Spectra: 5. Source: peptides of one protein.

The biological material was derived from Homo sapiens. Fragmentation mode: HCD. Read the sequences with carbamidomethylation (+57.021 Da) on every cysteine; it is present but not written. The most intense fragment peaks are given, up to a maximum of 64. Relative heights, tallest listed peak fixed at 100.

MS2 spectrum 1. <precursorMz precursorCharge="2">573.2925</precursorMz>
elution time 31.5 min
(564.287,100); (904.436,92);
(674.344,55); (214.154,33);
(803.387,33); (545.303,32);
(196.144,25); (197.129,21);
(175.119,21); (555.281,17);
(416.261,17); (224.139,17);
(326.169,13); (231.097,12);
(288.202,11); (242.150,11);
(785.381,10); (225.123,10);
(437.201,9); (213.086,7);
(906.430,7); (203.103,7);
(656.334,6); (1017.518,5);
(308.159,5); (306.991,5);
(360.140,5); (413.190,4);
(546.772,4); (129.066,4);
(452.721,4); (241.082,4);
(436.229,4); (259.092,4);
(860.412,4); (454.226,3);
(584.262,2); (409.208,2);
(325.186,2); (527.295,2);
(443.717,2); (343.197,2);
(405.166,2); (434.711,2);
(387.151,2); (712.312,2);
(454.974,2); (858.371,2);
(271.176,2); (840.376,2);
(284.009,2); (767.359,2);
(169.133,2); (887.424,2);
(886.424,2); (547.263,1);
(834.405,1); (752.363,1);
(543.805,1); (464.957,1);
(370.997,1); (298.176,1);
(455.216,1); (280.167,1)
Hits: {"QLTEEEQIR": "99%"}
Interpreted peaks:
- y1, 175.119
- int(TE-28), 203.103
- int(TE-18), 213.086
- a2, 214.154
- b2-18, 224.139
- b2-17, 225.123
- int(TE), 231.097
- int(EE-18), 241.082
- b2, 242.150
- int(EE), 259.092
- y2-17, 271.176
- y2, 288.202
- b3-18, 325.186
- b3-17, 326.169
- b3, 343.197
- int(TEE), 360.140
- int(EEQ), 387.151
- y3, 416.261
- y7-18^2, 443.717
- y7^2, 452.721
- b4-18, 454.226
- b4-17, 455.216
- y4-18, 527.295
- y4, 545.303
- precursor-18^2, 564.287
- y5-18, 656.334
- y5, 674.344
- b6-18, 712.312
- y6-18, 785.381
- y6, 803.387
- b7-18, 840.376
- y7-18, 886.424
- y7-18+i, 887.424
- y7, 904.436
- y8, 1017.518

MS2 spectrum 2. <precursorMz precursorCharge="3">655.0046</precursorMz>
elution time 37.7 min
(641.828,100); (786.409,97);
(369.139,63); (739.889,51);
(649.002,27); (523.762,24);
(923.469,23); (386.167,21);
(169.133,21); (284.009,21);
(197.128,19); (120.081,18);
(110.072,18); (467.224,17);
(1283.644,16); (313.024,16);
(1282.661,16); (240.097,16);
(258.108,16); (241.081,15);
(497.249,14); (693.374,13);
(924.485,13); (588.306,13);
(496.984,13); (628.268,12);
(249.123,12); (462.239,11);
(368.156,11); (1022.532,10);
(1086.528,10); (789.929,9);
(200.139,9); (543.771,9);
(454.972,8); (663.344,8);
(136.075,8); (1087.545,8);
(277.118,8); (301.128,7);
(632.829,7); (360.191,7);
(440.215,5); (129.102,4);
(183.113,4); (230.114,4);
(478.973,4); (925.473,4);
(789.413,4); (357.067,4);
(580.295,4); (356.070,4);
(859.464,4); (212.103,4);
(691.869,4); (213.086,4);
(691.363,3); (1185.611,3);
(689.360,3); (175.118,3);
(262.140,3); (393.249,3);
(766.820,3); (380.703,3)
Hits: {"QEQVPVPVYHPTPSQTR": "99%"}
Interpreted peaks:
- imm(H), 110.072
- imm(Y), 136.075
- int(VP-28), 169.133
- y1, 175.118
- int(VP), 197.128
- a2, 230.114
- b2-18, 240.097
- b2-17, 241.081
- b2, 258.108
- int(YH), 301.128
- int(PVY), 360.191
- b3-18, 368.156
- b3-17, 369.139
- b3, 386.167
- int(VPVP), 393.249
- y8^2, 462.239
- b4-18, 467.224
- int(PVYH), 497.249
- y9^2, 543.771
- b10-18^2, 580.295
- y5, 588.306
- y11-18^2, 632.829
- y11^2, 641.828
- precursor-18^3, 649.002
- b6-18, 663.344
- y6, 689.360
- y12^2, 691.363
- y12^2+i, 691.869
- int(PVPVYH), 693.374
- y13^2, 739.889
- y7, 786.409
- y14^2, 789.413
- b8-18, 859.464
- y8, 923.469
- b9-18, 1022.532
- y9, 1086.528
- y10, 1185.611
- y11, 1282.661

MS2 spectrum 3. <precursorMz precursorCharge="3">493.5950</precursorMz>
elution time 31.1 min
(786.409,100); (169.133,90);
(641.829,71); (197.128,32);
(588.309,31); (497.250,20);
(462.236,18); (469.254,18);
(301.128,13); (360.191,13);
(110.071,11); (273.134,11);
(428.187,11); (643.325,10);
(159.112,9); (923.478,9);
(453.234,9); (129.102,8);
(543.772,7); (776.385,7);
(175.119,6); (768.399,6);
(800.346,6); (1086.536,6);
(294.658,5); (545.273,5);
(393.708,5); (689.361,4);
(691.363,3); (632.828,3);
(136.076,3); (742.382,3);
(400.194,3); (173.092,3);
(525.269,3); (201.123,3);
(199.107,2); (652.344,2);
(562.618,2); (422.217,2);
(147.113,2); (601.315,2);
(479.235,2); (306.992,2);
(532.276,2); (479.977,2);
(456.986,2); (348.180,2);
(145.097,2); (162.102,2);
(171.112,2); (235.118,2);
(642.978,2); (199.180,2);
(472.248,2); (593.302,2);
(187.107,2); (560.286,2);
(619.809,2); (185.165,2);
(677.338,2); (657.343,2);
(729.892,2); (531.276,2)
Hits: {"PVPVYHPTPSQTR": "99%"}
Interpreted peaks:
- imm(H), 110.071
- imm(Y), 136.076
- a2, 169.133
- int(PT-28), 171.112
- y1, 175.119
- b2, 197.128
- int(PT), 199.107
- int(HP), 235.118
- int(YH-28), 273.134
- y5^2, 294.658
- int(YH), 301.128
- int(PVY), 360.191
- y7^2, 393.708
- int(VYH), 400.194
- y8-18^2, 453.234
- y8^2, 462.236
- int(PVYH), 497.250
- y9^2, 543.772
- y5, 588.309
- y10^2, 593.302
- y11-18^2, 632.828
- y11^2, 641.829
- y6, 689.361
- y12^2, 691.363
- y7-18, 768.399
- y7, 786.409
- y9, 1086.536

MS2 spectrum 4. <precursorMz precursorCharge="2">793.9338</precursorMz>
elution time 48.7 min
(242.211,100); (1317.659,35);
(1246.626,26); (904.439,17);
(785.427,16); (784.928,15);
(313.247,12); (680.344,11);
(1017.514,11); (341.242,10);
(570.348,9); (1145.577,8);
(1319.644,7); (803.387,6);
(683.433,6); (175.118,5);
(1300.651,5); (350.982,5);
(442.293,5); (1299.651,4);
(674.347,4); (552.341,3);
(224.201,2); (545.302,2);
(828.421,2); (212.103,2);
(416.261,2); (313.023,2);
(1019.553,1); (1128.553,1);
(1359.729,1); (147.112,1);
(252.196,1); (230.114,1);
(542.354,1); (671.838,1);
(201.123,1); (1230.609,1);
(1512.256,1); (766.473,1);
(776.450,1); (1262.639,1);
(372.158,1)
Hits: {"RLATQLTEEEQIR": "90%"}
Interpreted peaks:
- y1, 175.118
- int(TQ-18), 212.103
- int(TQ), 230.114
- y3, 416.261
- y4, 545.302
- y5, 674.347
- precursor-18^2, 784.928
- precursor-18^2+i, 785.427
- y6, 803.387
- y7, 904.439
- y8, 1017.514
- y9-17, 1128.553
- y9, 1145.577
- y10, 1246.626
- b11, 1299.651
- b11+i, 1300.651
- y11, 1317.659

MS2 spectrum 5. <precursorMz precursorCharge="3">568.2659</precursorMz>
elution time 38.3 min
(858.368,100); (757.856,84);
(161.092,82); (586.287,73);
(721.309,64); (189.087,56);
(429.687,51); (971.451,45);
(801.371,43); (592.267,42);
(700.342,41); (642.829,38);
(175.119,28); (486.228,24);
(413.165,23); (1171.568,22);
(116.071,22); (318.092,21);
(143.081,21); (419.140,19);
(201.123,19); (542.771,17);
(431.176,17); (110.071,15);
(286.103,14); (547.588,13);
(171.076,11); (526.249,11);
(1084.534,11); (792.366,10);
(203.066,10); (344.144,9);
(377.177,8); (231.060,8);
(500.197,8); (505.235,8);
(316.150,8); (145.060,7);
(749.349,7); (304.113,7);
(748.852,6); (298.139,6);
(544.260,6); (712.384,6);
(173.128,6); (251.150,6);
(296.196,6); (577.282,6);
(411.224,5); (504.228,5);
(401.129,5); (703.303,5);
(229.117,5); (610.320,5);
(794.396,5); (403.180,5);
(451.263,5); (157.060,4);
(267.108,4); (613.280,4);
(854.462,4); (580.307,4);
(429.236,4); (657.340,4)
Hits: {"TSDDISLLHESQSDR": "99%"}
Interpreted peaks:
- imm(H), 110.071
- a2, 161.092
- b2-18, 171.076
- int(IS-28), 173.128
- y1, 175.119
- b2, 189.087
- int(IS), 201.123
- int(SD), 203.066
- int(DI), 229.117
- int(DD), 231.060
- int(LH), 251.150
- int(HE), 267.108
- b3-18, 286.103
- int(DIS-18), 298.139
- b3, 304.113
- int(DIS), 316.150
- int(SDD), 318.092
- int(DDI), 344.144
- y3, 377.177
- b4-18, 401.129
- b4, 419.140
- int(DISL), 429.236
- y7^2, 429.687
- int(SDDI), 431.176
- int(SLLH), 451.263
- y8^2, 486.228
- y4, 505.235
- y9^2, 542.771
- y10-18^2, 577.282
- y10^2, 586.287
- y5, 592.267
- y11^2, 642.829
- y12^2, 700.342
- y6-18, 703.303
- y6, 721.309
- y13-18^2, 748.852
- y13-17^2, 749.349
- y13^2, 757.856
- y14-18^2, 792.366
- y14^2, 801.371
- y7, 858.368
- y8, 971.451
- y9, 1084.534
- y10, 1171.568

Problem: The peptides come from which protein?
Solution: RING finger protein 11 (RNF11, Q9Y3C5).

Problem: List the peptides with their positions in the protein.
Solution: TSDDISLLHESQSDR (9-23), QEQVPVPVYHPTPSQTR (41-57), PVPVYHPTPSQTR (45-57), RLATQLTEEEQIR (57-69), QLTEEEQIR (61-69).

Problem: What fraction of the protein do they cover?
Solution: 44/154 residues (29%).